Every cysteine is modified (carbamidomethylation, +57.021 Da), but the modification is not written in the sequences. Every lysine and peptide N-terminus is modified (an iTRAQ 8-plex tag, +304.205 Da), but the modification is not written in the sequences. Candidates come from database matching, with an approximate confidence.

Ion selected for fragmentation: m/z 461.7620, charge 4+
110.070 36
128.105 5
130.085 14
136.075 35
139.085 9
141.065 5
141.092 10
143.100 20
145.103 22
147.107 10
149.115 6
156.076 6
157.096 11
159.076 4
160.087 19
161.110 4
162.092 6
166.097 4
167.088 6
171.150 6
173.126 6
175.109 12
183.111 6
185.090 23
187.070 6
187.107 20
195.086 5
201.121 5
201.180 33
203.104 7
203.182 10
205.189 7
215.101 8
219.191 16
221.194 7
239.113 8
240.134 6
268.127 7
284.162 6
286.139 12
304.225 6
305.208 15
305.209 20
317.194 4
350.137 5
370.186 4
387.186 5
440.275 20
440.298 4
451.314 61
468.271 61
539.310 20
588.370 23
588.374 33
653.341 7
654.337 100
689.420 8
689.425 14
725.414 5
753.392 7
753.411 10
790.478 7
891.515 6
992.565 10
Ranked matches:
  YADVVTTTTHK (confident, 99%)
Elemental formula: C68[13C]14H134N20[15N]2O25 | Mass error: -6.1 ppm | Intensity explained: 57% | Protein: Serine hydroxymethyltransferase, mitochondrial (Shmt2, Q9CZN7) | Residues: 270-280 | Species: Mus musculus | Measured neutral mass: 1843.019 Da | Order taken from the database: none
Explained peaks: 451.31 -> y1 | 588.37 -> y2 | 689.43 -> y3 | 790.48 -> y4 | 891.52 -> y5 | 992.57 -> y6 | 468.27 -> b1 | 539.31 -> b2 | 654.34 -> b3 | 753.41 -> b4 | 440.28 -> a1 | 725.41 -> a4 | 159.08 -> AD-CO internal | 173.13 -> VT-CO internal | 183.11 -> VT-H2O internal | 187.07 -> AD internal | 187.11 -> DV-CO internal | 201.12 -> VT internal | 215.10 -> DV internal | 239.11 -> TH internal | 286.14 -> ADV internal | 110.07 -> imm(H) | 136.08 -> imm(Y) | 305.21 -> intact tag

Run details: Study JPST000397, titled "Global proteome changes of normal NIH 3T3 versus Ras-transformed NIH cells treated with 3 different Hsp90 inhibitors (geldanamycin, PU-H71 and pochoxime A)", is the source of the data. Taxon: Mus musculus. Conditions of this sample: material: cultured fibroblast cells; time: 24 h treatment; medium: DMEM with 10% fetal bovine serum; mixed in run: normal NIH-3T3 and Ras-transformed NIH-3T3 cells treated with vehicle (DMSO), geldanamycin, PU-H71 or pochoxime A. Protease for the digest: trypsin. Run on TripleTOF 5600.